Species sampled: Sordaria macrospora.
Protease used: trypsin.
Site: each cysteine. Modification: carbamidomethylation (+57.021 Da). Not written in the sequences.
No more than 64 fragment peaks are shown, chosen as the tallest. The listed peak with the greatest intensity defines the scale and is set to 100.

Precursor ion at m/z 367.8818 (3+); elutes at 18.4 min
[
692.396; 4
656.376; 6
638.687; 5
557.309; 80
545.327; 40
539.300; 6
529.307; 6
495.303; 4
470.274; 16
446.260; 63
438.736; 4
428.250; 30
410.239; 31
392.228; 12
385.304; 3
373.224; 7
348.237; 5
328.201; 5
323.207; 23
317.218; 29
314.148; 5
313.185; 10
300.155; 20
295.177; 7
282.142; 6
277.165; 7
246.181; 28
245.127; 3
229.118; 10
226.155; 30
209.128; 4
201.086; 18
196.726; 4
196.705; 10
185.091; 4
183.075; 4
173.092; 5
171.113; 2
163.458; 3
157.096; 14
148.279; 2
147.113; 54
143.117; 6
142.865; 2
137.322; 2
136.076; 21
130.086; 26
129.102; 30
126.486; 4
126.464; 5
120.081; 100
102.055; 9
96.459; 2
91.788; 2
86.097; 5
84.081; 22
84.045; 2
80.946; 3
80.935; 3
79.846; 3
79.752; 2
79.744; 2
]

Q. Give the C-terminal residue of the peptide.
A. Residue: lysine (K).

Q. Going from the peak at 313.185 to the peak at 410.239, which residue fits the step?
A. Observed 97.054, residue mass 97.053, matched to proline (P).

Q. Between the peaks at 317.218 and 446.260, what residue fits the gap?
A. It works out to 129.042, which fits glutamate (E) (residue mass 129.043).

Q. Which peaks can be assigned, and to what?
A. 120.081 is imm(F), 557.309 is b5, 446.260 is y4, 147.113 is y1, 545.327 is y5, 410.239 is b4, 226.155 is b2, 428.250 is y4-H2O, 129.102 is y1-H2O, 317.218 is y3, 246.181 is y2, 130.086 is y1-NH3, 84.081 is imm(K-NH3), 300.155 is int(VEA), 201.086 is int(EA), 157.096 is b3++, 392.228 is b4-H2O, 313.185 is b3, 229.118 is int(VE), 102.055 is imm(E), 295.177 is b3-H2O, 539.300 is b5-H2O, 282.142 is int(PSP), 143.117 is int(AV-CO), 656.376 is b6, 173.092 is int(EA-CO), 692.396 is y6, 185.091 is int(PS), 183.075 is int(EA-H2O), 209.128 is b2-NH3, 245.127 is int(PF), 171.113 is int(AV), 84.045 is imm(E-H2O)

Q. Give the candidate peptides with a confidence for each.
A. KPSPFVEAVK
Reliability: confident
Other possibilities: -

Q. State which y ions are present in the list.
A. y1, y2, y3, y4, y5 and y6.

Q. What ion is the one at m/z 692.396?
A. The identity of the m/z 692.396 peak is y6: the last 6 residues (FVEAVK), charge 1+.

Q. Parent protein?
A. Ysc84 actin-binding domain-containing protein (SMACR_08560, A0A8S9A4L9), residues 345 to 354.

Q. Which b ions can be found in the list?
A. b2, b3, b4, b5 and b6.